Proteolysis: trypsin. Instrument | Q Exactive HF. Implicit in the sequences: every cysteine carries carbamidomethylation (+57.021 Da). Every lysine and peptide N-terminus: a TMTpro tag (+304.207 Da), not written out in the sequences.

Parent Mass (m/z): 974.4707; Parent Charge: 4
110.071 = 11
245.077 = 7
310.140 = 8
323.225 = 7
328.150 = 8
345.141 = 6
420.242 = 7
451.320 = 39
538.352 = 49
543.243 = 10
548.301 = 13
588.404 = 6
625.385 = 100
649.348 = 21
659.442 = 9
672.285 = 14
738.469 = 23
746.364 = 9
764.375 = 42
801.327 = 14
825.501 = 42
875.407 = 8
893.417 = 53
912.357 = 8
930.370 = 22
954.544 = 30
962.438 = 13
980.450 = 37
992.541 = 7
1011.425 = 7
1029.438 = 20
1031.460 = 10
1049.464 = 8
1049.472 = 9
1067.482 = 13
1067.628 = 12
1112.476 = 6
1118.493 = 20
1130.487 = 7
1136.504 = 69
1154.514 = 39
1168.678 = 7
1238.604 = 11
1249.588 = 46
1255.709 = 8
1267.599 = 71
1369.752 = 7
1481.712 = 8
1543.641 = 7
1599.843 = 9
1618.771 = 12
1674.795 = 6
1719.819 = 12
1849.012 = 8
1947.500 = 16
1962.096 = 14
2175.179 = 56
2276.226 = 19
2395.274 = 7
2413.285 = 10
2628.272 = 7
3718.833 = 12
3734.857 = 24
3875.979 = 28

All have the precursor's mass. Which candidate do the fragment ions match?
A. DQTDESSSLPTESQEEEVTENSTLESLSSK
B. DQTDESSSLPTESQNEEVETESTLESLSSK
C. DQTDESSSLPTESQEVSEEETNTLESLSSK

Option A.

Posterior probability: 0.99
Ion assignments: 451.320: y1; 538.352: y2; 625.385: y3; 738.469: y4; 825.501: y5; 954.544: y6; 1067.628: y7; 1168.678: y8; 1255.709: y9; 1369.752: y10; 1599.843: y12; 2628.272: y21; 420.242: b1; 548.301: b2; 649.348: b3; 764.375: b4; 893.417: b5; 980.450: b6; 1067.482: b7; 1154.514: b8; 1267.599: b9; 746.364: b4-H2O; 875.407: b5-H2O; 962.438: b6-H2O; 1049.472: b7-H2O; 1136.504: b8-H2O; 1249.588: b9-H2O; 245.077: int DE; 310.140: int PTE-H2O; 328.150: int PTE; 345.141: int QTD; 543.243: int PTESQ; 672.285: int PTESQE